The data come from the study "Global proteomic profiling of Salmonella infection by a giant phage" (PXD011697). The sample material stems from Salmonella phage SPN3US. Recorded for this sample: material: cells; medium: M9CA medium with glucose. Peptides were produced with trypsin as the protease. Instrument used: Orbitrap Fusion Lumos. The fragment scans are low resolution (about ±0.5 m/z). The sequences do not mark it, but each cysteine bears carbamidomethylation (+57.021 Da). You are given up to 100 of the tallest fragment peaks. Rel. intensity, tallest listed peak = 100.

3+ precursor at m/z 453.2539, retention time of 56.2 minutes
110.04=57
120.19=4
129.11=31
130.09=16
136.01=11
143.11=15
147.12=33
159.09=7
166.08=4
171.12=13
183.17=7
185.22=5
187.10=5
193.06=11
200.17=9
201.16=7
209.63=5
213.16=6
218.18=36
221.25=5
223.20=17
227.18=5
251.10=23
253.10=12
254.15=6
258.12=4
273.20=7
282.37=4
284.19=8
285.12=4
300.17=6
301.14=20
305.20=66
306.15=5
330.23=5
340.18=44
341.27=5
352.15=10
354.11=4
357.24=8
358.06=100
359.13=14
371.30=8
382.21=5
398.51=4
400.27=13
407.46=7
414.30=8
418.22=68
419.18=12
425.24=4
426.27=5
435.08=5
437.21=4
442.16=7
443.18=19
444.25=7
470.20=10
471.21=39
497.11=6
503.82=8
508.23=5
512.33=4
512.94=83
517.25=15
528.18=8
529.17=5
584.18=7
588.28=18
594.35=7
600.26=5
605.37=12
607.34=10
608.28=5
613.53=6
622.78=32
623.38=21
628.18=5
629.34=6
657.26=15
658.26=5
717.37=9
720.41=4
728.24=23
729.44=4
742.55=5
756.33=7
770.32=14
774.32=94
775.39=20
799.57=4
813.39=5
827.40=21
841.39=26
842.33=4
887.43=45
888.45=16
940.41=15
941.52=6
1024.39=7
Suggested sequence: IGYHLGEAVLSAK [almost certain]
Explained intensity: 55% | Bond coverage: 12 of 12
Assigned peaks: 147.12 y1 | 218.18 y2 | 305.20 y3 | 418.22 y4 | 517.25 y5 | 588.28 y6 | 717.37 y7 | 774.32 y8 | 887.43 y9 | 512.94 y10++ | 594.35 y11++ | 622.78 y12++ | 171.12 b2 | 471.21 b4 | 770.32 b7 | 841.39 b8 | 940.41 b9 | 129.11 y1-H2O | 200.17 y2-H2O | 400.27 y4-H2O | 503.82 y10-H2O++ | 143.11 a2 | 443.18 a4 | 110.04 imm(H) | 136.01 imm(Y) | 419.18 y4 isotope | 775.39 y8 isotope | 842.33 b8 isotope | 888.45 y9 isotope | 941.52 b9 isotope